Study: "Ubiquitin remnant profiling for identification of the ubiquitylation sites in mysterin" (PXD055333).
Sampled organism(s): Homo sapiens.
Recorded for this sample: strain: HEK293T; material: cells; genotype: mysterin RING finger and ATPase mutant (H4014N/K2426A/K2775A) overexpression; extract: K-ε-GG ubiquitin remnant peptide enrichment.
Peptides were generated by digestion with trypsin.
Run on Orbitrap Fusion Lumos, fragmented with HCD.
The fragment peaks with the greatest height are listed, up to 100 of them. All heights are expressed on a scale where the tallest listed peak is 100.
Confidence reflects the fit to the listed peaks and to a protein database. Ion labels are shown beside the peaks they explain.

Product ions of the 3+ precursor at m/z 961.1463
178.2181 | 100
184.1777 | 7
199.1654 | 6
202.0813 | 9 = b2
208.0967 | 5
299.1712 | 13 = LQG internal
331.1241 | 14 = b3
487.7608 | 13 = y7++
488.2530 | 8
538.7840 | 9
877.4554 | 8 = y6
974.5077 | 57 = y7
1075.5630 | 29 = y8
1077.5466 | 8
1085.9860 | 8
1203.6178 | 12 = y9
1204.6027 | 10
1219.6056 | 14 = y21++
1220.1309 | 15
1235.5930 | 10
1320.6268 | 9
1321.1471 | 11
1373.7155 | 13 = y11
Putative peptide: SNELGDVGVHC(+57.02)VLQGLQTPSC(+57.02)K(+114.04)IQK
Match probability: 0.90
Other possibilities: none
Monoisotopic mass: 2880.4222 Da | Explained intensity: 47% | Bonds covered: 8 of 24 | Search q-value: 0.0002 | Species: Homo sapiens | Neutral mass: 2880.417 Da